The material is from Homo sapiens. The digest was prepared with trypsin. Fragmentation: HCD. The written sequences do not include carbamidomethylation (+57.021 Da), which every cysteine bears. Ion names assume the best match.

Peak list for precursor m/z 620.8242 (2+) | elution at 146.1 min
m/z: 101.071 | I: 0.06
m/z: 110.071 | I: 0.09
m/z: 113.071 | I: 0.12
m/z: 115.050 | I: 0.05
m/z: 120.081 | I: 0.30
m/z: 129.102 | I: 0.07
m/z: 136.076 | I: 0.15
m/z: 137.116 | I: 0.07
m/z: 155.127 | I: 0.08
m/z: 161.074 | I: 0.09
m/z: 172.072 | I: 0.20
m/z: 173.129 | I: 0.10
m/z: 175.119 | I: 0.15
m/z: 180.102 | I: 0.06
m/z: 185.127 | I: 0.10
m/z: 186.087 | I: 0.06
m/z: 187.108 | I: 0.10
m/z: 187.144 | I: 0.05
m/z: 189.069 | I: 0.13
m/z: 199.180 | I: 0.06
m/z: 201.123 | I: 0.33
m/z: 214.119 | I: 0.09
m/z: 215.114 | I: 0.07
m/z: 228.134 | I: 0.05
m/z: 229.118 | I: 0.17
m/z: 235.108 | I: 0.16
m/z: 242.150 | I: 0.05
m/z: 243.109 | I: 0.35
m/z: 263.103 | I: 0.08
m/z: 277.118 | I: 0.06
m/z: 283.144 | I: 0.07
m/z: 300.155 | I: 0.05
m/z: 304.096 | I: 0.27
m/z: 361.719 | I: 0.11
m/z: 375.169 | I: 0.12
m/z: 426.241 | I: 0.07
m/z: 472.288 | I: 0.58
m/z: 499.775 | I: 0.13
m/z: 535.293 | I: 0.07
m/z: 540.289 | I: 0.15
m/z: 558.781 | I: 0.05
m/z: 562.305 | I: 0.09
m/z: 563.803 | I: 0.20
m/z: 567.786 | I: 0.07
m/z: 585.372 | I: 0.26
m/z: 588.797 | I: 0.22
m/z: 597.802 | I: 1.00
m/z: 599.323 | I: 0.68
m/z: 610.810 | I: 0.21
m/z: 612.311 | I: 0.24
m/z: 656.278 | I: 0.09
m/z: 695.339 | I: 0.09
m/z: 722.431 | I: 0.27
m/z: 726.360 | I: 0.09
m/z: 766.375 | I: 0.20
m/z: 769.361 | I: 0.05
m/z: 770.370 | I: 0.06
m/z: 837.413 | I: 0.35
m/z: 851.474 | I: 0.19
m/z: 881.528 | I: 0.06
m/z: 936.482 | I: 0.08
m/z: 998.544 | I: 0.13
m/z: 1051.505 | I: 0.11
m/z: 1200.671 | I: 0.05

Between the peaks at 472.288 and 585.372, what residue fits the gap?
The gap equals 113.084 and corresponds to leucine or isoleucine (L/I), which has a residue mass of 113.084.

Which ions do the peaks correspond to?
175.119: y1 +R
472.288: y4 +PSL
585.372: y5 +L
722.431: y6 +H
361.719: y6++
851.474: y7 +E
426.241: y7++
998.544: y8 +F
499.775: y8++
535.293: y9++ +A
563.803: y10++ +G
115.050: b1 +[+43.0058]-A
172.072: b2 +G
243.109: b3 +A
656.278: b6 +FEH
769.361: b7 +L
215.114: a3
612.311: precursor-NH3++
110.071: imm(H)
120.081: imm(F)

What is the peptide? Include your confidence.
[+43.0058]-AGAFEHLPSLR
Confidence: 0.99

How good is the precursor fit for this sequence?
Theoretical m/z 620.8253; mass error -1.8 ppm.

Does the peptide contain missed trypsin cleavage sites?
No site was missed.

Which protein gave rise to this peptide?
Trophoblast glycoprotein (TPBG, Q13641), residues 135 to 145.

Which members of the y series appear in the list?
y1, y4, y5, y6, y7, y8, y9 and y10.